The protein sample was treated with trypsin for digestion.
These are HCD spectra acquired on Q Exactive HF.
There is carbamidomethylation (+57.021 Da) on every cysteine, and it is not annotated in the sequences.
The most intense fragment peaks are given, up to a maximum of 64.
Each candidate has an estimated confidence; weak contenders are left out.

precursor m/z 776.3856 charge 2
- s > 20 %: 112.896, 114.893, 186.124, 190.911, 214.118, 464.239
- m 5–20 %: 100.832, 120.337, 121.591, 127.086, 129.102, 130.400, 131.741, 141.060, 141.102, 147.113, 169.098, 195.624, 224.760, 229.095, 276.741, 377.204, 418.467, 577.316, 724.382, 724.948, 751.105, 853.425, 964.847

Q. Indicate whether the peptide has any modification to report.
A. No.

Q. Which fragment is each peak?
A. a2 at 186.12 | b2 at 214.12 | y4 at 464.24 | y1-H2O at 129.10 | y7 at 853.43 | y3 at 377.20 | y6 at 724.38 | y1 at 147.11 | y5 at 577.32

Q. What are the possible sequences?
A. NVNGNSIEFLSTEK 0.99

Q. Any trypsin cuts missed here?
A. Zero.

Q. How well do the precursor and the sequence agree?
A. The error is -0.6 ppm relative to the theoretical m/z of 776.3861.